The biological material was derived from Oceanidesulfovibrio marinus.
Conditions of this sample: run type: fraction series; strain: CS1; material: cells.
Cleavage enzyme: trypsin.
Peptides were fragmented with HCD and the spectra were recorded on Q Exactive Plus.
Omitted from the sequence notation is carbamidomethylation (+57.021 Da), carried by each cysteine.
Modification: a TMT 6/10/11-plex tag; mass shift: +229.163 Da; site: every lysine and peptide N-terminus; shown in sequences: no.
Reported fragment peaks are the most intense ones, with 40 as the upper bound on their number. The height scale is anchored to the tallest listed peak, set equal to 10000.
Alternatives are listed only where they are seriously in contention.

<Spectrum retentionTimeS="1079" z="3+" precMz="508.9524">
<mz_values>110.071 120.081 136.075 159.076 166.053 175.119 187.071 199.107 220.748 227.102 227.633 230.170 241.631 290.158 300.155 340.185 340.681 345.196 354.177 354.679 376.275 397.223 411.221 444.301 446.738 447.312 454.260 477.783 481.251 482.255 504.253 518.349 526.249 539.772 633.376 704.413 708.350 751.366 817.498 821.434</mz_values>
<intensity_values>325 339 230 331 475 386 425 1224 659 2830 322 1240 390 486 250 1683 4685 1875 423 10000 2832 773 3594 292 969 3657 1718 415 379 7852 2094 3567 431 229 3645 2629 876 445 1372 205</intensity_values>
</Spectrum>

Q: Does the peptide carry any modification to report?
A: None to report.

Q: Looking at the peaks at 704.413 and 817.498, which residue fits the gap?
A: For a gap of 113.085, the match is leucine or isoleucine (L/I), with residue mass 113.084.

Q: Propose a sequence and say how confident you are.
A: DHPELADAAK [very strong]

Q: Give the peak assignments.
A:
110.071,H immonium
159.076,AD-CO internal
187.071,AD internal
199.107,PE-CO internal
227.102,PE internal
230.170,intact tag
241.631,b2^2+
290.158,b3^2+
300.155,LAD internal
340.185,PEL internal
345.196,b1
354.679,b4^2+
376.275,y1
411.221,b5^2+
446.738,b6^2+
447.312,y2
454.260,a2
482.255,b2
504.253,b7^2+
518.349,y3
526.249,PELAD internal
539.772,b8^2+
633.376,y4
704.413,y5
708.350,b4
817.498,y6
821.434,b5

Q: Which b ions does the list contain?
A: b1, b2, b3, b4, b5, b6, b7 and b8.

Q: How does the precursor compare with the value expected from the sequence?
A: The m/z calculates to 508.9523, so the error is +0.3 ppm.

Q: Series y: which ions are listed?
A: y1, y2, y3, y4, y5 and y6.